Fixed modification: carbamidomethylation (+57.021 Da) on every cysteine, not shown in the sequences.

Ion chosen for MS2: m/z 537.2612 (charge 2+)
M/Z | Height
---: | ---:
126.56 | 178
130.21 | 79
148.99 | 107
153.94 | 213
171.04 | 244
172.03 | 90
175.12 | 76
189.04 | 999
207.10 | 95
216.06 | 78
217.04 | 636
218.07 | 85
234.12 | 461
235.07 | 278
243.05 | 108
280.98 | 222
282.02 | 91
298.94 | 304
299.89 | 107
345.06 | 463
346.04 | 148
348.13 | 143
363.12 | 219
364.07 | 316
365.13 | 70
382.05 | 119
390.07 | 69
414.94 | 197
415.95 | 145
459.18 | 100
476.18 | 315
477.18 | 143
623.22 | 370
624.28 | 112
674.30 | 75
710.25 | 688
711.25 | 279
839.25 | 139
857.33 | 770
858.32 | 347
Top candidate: SEFSFLESK
Confidence in the match: almost certain, 99%
Modifications: none | Chemical formula: C49H72N10O17 | Theoretical neutral mass: 1072.5077 Da | Precursor error: +0.1 ppm | Cleavages seen: 6 of 8 | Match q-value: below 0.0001 | Organism: Trichodesmium erythraeum | Residues the ladder does not order: S1-E2, S8-K9
Assignments:
m/z 189.04: a(2)
m/z 857.33: y(7)
m/z 710.25: y(6)
m/z 217.04: b(2)
m/z 345.06: y(3)-H2O
m/z 234.12: y(2)
m/z 623.22: y(5)
m/z 858.32: y(7) iso1
m/z 364.07: b(3)
m/z 476.18: y(4)
m/z 363.12: y(3)
m/z 624.28: y(5) iso1
m/z 459.18: y(4)-NH3
m/z 216.06: y(2)-H2O
m/z 365.13: b(3) iso1

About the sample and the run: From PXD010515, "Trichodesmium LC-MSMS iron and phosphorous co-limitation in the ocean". Organism of origin: Trichodesmium erythraeum IMS101. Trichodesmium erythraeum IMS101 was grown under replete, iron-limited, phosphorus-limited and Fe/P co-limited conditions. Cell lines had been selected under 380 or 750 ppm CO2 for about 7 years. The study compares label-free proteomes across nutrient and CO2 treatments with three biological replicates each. Experimental condition: strain: IMS101. Proteins were proteolysed with trypsin. MS used: Orbitrap Fusion. Fragment m/z values are accurate only to about 0.5.